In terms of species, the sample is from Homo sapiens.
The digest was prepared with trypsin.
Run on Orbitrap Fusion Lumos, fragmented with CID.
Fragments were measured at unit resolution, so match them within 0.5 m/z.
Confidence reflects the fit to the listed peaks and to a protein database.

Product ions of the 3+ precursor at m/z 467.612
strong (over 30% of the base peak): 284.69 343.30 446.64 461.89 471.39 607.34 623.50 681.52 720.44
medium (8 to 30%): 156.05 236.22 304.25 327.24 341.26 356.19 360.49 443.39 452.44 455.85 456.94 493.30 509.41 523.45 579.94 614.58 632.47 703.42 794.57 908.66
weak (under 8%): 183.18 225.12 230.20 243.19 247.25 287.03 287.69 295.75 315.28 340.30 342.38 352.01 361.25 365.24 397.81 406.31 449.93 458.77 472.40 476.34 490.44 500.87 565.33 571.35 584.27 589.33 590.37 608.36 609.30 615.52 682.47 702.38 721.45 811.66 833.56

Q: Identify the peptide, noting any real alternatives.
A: [+229.1629]-LQPLLNHLSH (confidence 99%)

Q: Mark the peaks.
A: 156.05 [y1], 225.12 [y2-H2O], 236.22 [b2(2+)], 243.19 [y2], 247.25 [y4(2+)], 284.69 [b3(2+)], 304.25 [y5(2+)], 315.28 [a1], 341.26 [b4(2+)], 343.30 [b1], 356.19 [y3], 397.81 [b5(2+)], 443.39 [a2], 461.89 [precursor-H2O(3+)], 471.39 [b2], 472.40 [b2 iso1], 493.30 [y4], 523.45 [b7(2+)], 579.94 [b8(2+)], 589.33 [y5-H2O], 607.34 [y5], 608.36 [y5 iso1], 614.58 [b9-H2O(2+)], 623.50 [b9(2+)], 681.52 [b4], 682.47 [b4 iso1], 702.38 [y6-H2O], 703.42 [y6-NH3], 720.44 [y6], 721.45 [y6 iso1], 794.57 [b5], 833.56 [y7], 908.66 [b6]

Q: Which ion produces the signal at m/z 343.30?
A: You are looking at b1 at m/z 343.30, which corresponds to the first residue (L), charge 1+.

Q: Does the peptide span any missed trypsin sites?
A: There are none.